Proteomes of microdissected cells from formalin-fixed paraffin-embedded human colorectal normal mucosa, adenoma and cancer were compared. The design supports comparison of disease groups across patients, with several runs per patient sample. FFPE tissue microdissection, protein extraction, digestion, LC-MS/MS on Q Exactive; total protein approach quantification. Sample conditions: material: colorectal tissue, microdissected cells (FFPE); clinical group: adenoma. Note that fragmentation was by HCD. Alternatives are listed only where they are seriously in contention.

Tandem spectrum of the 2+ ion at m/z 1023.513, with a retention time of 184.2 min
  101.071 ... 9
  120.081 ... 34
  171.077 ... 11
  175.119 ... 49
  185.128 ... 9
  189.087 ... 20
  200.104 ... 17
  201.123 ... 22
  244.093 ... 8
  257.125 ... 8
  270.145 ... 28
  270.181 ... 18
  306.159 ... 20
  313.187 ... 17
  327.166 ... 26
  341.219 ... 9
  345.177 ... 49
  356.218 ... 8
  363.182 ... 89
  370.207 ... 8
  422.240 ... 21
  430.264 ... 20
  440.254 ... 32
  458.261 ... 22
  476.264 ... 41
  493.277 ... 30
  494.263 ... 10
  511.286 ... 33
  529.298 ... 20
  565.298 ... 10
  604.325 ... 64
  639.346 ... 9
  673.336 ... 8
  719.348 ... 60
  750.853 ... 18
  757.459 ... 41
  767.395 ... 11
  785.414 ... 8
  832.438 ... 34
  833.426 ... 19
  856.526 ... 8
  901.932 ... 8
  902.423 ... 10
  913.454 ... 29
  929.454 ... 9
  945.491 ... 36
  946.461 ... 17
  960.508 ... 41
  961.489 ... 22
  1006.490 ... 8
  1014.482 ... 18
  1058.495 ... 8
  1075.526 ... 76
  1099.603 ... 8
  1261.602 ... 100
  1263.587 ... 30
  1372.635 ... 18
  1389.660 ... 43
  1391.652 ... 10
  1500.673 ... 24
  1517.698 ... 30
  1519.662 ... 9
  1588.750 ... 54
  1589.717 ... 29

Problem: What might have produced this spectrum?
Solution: STVGLAQQWDQLDQLGMR, near certain

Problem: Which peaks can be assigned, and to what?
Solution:
101.07 immonium Q
171.08 b(2)-H2O
175.12 y(1)
185.13 internal LA
189.09 b(2)
200.10 internal AQ
201.12 internal TV
244.09 internal DQ
257.13 internal QQ
270.15 b(3)-H2O
270.18 internal VGL
306.16 y(2)
313.19 internal LAQ
327.17 b(4)-H2O
341.22 internal VGLA
345.18 b(4)
363.18 y(3)
370.21 internal GLAQ
430.26 a(5)
440.25 b(5)-H2O
458.26 b(5)
476.26 y(4)
511.29 b(6)-H2O
529.30 b(6)
604.33 y(5)
639.35 b(7)-H2O
719.35 y(6)
750.85 y(12)-NH3(2+)
767.40 b(8)-H2O
785.41 b(8)
832.44 y(7)
1058.50 y(9)-NH3
1075.53 y(9)
1261.60 y(10)
1372.64 y(11)-NH3
1389.66 y(11)
1500.67 y(12)-NH3
1517.70 y(12)
1588.75 y(13)

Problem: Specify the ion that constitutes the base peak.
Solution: Peak m/z 1261.602 -> y(10): the last 10 residues (WDQLDQLGMR), charge 1+.

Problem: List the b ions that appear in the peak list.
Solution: b2, b4, b5, b6 and b8.